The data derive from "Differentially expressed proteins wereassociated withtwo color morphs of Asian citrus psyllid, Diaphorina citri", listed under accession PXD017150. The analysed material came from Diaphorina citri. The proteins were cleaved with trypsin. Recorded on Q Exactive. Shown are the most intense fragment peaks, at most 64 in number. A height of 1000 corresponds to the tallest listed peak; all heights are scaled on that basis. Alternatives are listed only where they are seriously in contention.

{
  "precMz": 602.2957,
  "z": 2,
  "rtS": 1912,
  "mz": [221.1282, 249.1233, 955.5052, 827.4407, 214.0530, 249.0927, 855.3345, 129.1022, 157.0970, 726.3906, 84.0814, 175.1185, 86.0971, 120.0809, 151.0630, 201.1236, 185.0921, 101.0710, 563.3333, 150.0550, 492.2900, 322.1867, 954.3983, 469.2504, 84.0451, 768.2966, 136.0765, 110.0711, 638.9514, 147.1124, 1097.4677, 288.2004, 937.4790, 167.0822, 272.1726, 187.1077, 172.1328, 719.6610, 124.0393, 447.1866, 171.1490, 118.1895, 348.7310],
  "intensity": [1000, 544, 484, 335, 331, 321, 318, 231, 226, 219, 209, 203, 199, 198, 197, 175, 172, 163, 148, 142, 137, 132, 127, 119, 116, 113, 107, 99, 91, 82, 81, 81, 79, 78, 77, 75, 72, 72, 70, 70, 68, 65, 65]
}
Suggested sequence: TM(ox)QTYAAVFR (0.99)
Mods: oxidation on M2; Calculated mass: 1202.5754 Da; Precursor error: +1.2 ppm; Explained intensity: 37%; Bonds covered: 7 of 9; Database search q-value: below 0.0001; Source protein: Succinate dehydrogenase [ubiquinone] flavoprotein subunit, mitochondrial (LOC103524445, A0A3Q0IHL7); Residues: 515-524; Order not fixed by the main ion series: T1-M2, A7-V8
Peak identities: y_8 at 955.5052; y_7 at 827.4407; b_2 at 249.0927; y_6 at 726.3906; y_1 at 175.1185; immonium F at 120.0809; b_2-CH4SO at 185.0921; immonium Q at 101.0710; y_5 at 563.3333; y_4 at 492.2900; y_2 at 322.1867; y_8-H2O 2+ at 469.2504; immonium Q-NH3 at 84.0451; immonium Y at 136.0765; y_8-H2O at 937.4790